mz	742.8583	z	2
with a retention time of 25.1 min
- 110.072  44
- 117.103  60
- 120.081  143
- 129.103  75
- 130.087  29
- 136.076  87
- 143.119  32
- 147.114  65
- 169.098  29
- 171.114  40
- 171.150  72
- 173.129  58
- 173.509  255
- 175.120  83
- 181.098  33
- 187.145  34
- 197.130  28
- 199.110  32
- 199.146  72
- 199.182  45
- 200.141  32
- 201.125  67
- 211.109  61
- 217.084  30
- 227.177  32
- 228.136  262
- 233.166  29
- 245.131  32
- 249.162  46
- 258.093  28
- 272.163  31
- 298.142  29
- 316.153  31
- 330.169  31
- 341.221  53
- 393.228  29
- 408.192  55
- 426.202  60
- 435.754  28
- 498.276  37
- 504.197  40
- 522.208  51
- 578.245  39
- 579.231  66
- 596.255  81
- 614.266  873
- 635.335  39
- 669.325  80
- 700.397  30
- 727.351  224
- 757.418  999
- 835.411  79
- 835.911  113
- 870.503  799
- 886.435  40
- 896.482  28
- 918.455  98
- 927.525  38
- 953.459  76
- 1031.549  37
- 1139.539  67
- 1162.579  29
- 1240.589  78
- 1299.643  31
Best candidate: FPTWDQLQYMR
Est. probability: 0.90
Elemental formula: C69H97N17O18S
Calculated monoisotopic mass: 1483.6918 Da
Share of listed intensity explained: 10%
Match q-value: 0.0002
Protein match: Putative redox protein FMP46, mitochondrial (FMP46, P36141)
Protein positions: 50-60
Measured neutral mass: 1483.702 Da
Identified fragments: 120.081: imm. F; 136.076: imm. Y; 175.120: y1; 245.131: b2; 669.325: y10++; 953.459: y7; 1139.539: y8; 1240.589: y9

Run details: The sample comes from Saccharomyces cerevisiae. The sample: method: nano C18 LC, Orbitrap Fusion DDA, label-free. Digestion: trypsin. Note that fragmentation was by HCD.